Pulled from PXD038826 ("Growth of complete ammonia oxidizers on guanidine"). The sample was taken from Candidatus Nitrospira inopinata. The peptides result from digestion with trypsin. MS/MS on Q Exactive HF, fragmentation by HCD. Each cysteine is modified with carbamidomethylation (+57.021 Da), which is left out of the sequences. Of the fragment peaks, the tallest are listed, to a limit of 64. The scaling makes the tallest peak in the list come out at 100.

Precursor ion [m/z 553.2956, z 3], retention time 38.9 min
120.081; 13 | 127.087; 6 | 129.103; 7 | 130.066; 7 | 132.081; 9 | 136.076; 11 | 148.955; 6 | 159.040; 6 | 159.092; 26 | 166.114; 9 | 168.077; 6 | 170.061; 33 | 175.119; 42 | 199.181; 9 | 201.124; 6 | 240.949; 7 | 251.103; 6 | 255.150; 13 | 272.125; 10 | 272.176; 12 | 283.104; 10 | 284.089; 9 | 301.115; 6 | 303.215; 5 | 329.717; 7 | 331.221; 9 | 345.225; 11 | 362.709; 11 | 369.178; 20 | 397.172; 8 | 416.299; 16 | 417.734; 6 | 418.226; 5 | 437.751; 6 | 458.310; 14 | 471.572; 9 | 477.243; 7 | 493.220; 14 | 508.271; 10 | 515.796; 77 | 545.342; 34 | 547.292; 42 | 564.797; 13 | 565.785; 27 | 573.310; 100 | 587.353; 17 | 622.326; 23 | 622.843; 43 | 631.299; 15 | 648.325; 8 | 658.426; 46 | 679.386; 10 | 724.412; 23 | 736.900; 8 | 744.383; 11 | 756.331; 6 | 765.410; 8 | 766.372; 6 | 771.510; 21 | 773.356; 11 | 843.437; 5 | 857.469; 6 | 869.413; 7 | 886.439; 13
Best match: QGDLVN(+0.98)GVILGMERR [99%]
Elemental formula: C69H120N22O23S
Calculated monoisotopic mass: 1656.8617 Da
Matched intensity: 46%
From protein: Transcription termination/antitermination protein NusA (nusA, A0A0S4KVX4)
Organism: Candidatus Nitrospira
Observed mass: 1656.865 Da
Annotation:
120.081; 13 [n/a] | 127.087; 6 [n/a] | 129.103; 7 [n/a] | 130.066; 7 [n/a] | 132.081; 9 [n/a] | 136.076; 11 [n/a] | 148.955; 6 [n/a] | 159.040; 6 [n/a] | 159.092; 26 [n/a] | 166.114; 9 [y2^2] | 168.077; 6 [b2-H2O] | 170.061; 33 [n/a] | 175.119; 42 [y1] | 199.181; 9 [n/a] | 201.124; 6 [n/a] | 240.949; 7 [n/a] | 251.103; 6 [n/a] | 255.150; 13 [n/a] | 272.125; 10 [internal VN(+0.98)G] | 272.176; 12 [n/a] | 283.104; 10 [b3-H2O] | 284.089; 9 [b3-NH3] | 301.115; 6 [b3] | 303.215; 5 [n/a] | 329.717; 7 [n/a] | 331.221; 9 [y2] | 345.225; 11 [n/a] | 362.709; 11 [n/a] | 369.178; 20 [n/a] | 397.172; 8 [b4-NH3] | 416.299; 16 [n/a] | 417.734; 6 [n/a] | 418.226; 5 [n/a] | 437.751; 6 [y7^2] | 458.310; 14 [n/a] | 471.572; 9 [n/a] | 477.243; 7 [n/a] | 493.220; 14 [n/a] | 508.271; 10 [n/a] | 515.796; 77 [y9^2] | 545.342; 34 [n/a] | 547.292; 42 [precursor-H2O^3] | 564.797; 13 [y10-NH3^2] | 565.785; 27 [n/a] | 573.310; 100 [y10^2] | 587.353; 17 [n/a] | 622.326; 23 [n/a] | 622.843; 43 [y11^2] | 631.299; 15 [y5-NH3] | 648.325; 8 [y5] | 658.426; 46 [n/a] | 679.386; 10 [y12^2] | 724.412; 23 [n/a] | 736.900; 8 [y13^2] | 744.383; 11 [y6-NH3] | 756.331; 6 [n/a] | 765.410; 8 [y14^2] | 766.372; 6 [b8-H2O] | 771.510; 21 [n/a] | 773.356; 11 [n/a] | 843.437; 5 [n/a] | 857.469; 6 [y7-NH3] | 869.413; 7 [n/a] | 886.439; 13 [n/a]